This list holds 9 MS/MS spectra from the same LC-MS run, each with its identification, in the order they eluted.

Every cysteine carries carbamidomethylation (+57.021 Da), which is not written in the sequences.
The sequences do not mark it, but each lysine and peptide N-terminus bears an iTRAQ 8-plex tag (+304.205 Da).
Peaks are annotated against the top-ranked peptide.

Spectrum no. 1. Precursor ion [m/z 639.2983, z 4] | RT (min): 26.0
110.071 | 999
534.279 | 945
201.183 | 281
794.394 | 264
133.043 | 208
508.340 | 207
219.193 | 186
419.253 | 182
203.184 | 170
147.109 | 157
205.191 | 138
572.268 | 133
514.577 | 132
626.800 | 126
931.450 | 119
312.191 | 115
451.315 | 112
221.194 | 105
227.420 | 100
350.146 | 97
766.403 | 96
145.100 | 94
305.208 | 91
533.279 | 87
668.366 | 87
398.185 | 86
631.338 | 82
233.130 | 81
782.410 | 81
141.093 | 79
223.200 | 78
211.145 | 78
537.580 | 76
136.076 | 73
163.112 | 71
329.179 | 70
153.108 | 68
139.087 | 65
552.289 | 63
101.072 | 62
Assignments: 110.071 [immonium H], 133.043 [immonium C(cam)], 136.076 [immonium Y], 350.146 [int(HPD)], 419.253 [b1], 451.315 [y1], 508.340 [y2], 514.577 [b10+++], 534.279 [b2], 572.268 [b7++], 631.338 [b3], 668.366 [y3], 766.403 [a4], 782.410 [y4], 794.394 [b4], 931.450 [b5]
Best candidate: NDPYHPDHFNCANCGK (99%)
Monoisotopic mass: 2553.1739 Da
Explained intensity: 60%
Bonds covered: 11 of 15
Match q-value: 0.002

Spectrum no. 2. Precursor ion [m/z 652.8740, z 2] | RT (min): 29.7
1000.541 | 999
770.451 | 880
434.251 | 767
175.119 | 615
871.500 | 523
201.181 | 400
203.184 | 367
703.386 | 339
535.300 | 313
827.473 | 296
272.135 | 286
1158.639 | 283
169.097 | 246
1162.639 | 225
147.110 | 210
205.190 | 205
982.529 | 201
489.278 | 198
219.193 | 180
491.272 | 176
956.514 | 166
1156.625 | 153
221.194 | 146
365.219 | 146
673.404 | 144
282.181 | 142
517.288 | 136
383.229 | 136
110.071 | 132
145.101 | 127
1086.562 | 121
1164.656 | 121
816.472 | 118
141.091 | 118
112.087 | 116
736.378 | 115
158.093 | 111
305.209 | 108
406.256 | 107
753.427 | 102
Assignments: 112.087 [immonium R-NH3], 158.093 [y1-NH3], 169.097 [int(PA)], 175.119 [y1], 272.135 [y2-NH3], 282.181 [int(PAI)], 383.229 [int(TPAI)], 406.256 [a1], 434.251 [b1], 489.278 [y4], 517.288 [b2-H2O], 535.300 [b2], 673.404 [y6], 703.386 [b4], 753.427 [y7-NH3], 770.451 [y7], 816.472 [b5], 871.500 [y8]
Best candidate: ETPAITVNR (99%)
Monoisotopic mass: 1303.7403 Da
Explained intensity: 51%
Bonds covered: 6 of 8
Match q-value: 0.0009

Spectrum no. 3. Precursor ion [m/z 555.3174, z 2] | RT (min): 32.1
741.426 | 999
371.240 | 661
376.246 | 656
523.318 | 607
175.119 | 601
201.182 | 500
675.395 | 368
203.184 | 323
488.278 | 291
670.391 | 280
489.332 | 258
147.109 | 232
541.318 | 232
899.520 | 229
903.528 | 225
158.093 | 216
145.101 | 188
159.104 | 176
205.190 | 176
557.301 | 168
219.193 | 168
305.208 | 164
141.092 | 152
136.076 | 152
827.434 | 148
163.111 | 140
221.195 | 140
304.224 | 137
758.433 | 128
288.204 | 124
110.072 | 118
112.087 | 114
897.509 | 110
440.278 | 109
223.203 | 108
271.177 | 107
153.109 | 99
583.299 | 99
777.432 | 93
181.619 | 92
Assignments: 112.087 [immonium R-NH3], 158.093 [y1-NH3], 175.119 [y1], 271.177 [y2-NH3], 288.204 [y2], 371.240 [y3-CH4SO], 376.246 [b1], 489.332 [b2], 523.318 [parent-CH4SO++], 557.301 [y5-CH4SO], 675.395 [b4], 758.433 [b5-CH4SO]
Best candidate: AIADM[Oxidation]LR (99%)
Monoisotopic mass: 1108.6217 Da
Explained intensity: 41%
Bonds covered: 5 of 6
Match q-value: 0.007

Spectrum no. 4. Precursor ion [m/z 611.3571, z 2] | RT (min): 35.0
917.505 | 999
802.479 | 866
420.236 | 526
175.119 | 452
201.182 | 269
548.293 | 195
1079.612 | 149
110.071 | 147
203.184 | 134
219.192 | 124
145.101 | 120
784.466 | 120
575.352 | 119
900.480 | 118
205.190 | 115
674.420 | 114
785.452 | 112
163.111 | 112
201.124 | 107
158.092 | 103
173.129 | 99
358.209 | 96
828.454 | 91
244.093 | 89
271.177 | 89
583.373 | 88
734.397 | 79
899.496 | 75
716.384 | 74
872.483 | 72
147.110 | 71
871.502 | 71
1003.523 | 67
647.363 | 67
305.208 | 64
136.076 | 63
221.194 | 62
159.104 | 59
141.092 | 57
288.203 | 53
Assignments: 158.092 [y1-NH3], 173.129 [int(LS-CO)], 175.119 [y1], 201.124 [int(LS)], 271.177 [y2-NH3], 288.203 [y2], 358.209 [y3-NH3], 420.236 [b1], 575.352 [y5], 647.363 [b3], 784.466 [y7-H2O], 785.452 [y7-NH3], 802.479 [y7]
Best candidate: DINLSSLR (85%)
Monoisotopic mass: 1220.7032 Da
Explained intensity: 43%
Bonds covered: 4 of 7
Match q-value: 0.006

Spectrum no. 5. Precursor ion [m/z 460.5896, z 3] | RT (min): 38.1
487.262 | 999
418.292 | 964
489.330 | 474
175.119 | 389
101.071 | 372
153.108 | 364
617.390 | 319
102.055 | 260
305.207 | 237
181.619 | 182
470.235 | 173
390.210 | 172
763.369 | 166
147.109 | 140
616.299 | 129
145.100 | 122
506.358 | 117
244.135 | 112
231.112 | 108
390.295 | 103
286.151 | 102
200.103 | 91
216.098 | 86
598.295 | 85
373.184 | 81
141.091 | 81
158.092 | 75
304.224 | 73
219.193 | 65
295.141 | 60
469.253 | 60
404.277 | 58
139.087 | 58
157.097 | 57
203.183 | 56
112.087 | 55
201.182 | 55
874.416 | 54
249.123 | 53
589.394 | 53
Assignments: 101.071 [immonium Q], 102.055 [immonium E], 112.087 [immonium R-NH3], 158.092 [y1-NH3], 175.119 [y1], 200.103 [int(AQ)], 216.098 [int(SQ)], 244.135 [y4++], 286.151 [y2-NH3], 373.184 [y3-NH3], 390.210 [y3], 390.295 [a1], 418.292 [b1], 469.253 [y4-H2O], 470.235 [y4-NH3], 487.262 [y4], 489.330 [b2], 589.394 [a3], 598.295 [y5-H2O], 616.299 [y5], 617.390 [b3], 763.369 [y6], 874.416 [y7-NH3]
Best candidate: LAQFEPSQR (99%)
Monoisotopic mass: 1378.7512 Da
Explained intensity: 74%
Bonds covered: 7 of 8
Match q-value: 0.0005

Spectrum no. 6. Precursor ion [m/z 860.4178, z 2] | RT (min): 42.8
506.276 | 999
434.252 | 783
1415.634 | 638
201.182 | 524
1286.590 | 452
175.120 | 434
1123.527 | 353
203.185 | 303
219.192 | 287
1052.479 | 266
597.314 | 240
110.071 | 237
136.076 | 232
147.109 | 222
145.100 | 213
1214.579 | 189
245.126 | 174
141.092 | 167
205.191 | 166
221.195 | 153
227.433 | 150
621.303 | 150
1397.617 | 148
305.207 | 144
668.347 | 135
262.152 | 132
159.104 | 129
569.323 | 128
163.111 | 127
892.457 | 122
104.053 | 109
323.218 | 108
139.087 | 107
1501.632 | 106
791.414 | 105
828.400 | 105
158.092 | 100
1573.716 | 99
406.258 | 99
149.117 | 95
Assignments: 104.053 [immonium M], 136.076 [immonium Y], 158.092 [y1-NH3], 175.120 [y1], 245.126 [y2-NH3], 262.152 [y2], 406.258 [a1], 434.252 [b1], 506.276 [y4], 569.323 [a2], 597.314 [b2], 621.303 [y5], 668.347 [b3], 791.414 [y7], 828.400 [b4], 892.457 [y8], 1052.479 [y9], 1123.527 [y10], 1214.579 [b8], 1286.590 [y11]
Best candidate: EYACTAVDMISR (99%)
Monoisotopic mass: 1718.8274 Da
Explained intensity: 56%
Bonds covered: 9 of 11
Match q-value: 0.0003

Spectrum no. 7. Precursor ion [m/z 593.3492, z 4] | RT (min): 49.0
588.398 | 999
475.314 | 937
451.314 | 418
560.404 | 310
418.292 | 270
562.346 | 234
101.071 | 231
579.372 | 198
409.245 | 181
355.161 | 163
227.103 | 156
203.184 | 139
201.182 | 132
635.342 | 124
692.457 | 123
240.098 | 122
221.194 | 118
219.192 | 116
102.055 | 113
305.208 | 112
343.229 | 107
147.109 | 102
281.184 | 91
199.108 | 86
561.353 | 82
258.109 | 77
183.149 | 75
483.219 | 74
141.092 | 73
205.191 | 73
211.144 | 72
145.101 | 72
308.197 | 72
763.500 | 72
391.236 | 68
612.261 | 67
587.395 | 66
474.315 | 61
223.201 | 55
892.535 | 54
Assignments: 101.071 [immonium Q], 102.055 [immonium E], 183.149 [int(LP-CO)], 199.108 [int(TP)], 211.144 [int(LP)], 227.103 [int(PE)], 240.098 [int(EQ-H2O)], 258.109 [int(EQ)], 305.208 [whole tag], 308.197 [int(LPP)], 355.161 [int(PEQ)], 409.245 [int(PPLT)], 418.292 [b1], 451.314 [y1], 475.314 [b2], 483.219 [int(PEQQ)], 560.404 [a3], 562.346 [y2-NH3], 579.372 [y2], 588.398 [b3], 612.261 [int(PEQQE)], 692.457 [y3], 763.500 [y4], 892.535 [y5]
Best candidate: LGLPPLTPEQQEALQK (99%)
Monoisotopic mass: 2369.3780 Da
Explained intensity: 78%
Bonds covered: 8 of 15
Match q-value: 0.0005

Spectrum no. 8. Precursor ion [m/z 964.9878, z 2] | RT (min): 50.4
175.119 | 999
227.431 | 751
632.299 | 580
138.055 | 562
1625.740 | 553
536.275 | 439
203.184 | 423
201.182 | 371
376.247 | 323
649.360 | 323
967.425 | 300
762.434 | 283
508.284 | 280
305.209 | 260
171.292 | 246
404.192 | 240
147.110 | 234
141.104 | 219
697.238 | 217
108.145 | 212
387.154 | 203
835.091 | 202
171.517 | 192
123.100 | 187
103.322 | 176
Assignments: 175.119 [y1], 305.209 [whole tag], 376.247 [b1], 404.192 [y3], 508.284 [a2], 536.275 [b2], 632.299 [y5], 649.360 [b3], 762.434 [b4], 967.425 [y8]
Best candidate: ACLISLGYDVENDR (99%)
Monoisotopic mass: 1927.9616 Da
Explained intensity: 46%
Bonds covered: 8 of 13
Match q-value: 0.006

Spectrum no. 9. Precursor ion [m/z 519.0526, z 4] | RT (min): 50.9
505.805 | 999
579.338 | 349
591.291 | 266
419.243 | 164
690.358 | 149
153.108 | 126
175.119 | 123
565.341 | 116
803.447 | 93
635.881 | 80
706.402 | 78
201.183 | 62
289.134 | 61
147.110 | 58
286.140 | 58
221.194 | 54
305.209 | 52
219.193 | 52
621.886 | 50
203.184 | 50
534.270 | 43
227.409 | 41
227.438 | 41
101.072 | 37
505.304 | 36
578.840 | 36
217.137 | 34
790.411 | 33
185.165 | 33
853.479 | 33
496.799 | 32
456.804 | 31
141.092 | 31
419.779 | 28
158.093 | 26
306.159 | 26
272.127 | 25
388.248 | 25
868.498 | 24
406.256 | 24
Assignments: 158.093 [y1-NH3], 175.119 [y1], 286.140 [int(GDL)], 289.134 [y2-NH3], 305.209 [whole tag], 306.159 [y2], 406.256 [b1], 419.243 [y3], 419.779 [b2++], 496.799 [b4-H2O++], 505.805 [b4++], 534.270 [y4], 579.338 [b5++], 591.291 [y5], 635.881 [b6++], 690.358 [y6], 803.447 [y7]
Best candidate: TKGDFILVGDLMR (99%)
Monoisotopic mass: 2072.1914 Da
Explained intensity: 70%
Bonds covered: 11 of 12
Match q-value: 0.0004

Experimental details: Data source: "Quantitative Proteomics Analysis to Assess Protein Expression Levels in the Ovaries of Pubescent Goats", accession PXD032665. Sample source (organism): Capra hircus. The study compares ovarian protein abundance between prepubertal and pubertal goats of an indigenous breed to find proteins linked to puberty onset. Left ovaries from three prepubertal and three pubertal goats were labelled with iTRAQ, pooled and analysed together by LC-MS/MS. Sample conditions: strain: Anhui white goat; material: ovary; itraq mix: prepubertal and pubertal ovaries. The digesting enzyme was trypsin. Instrument used: Q Exactive HF.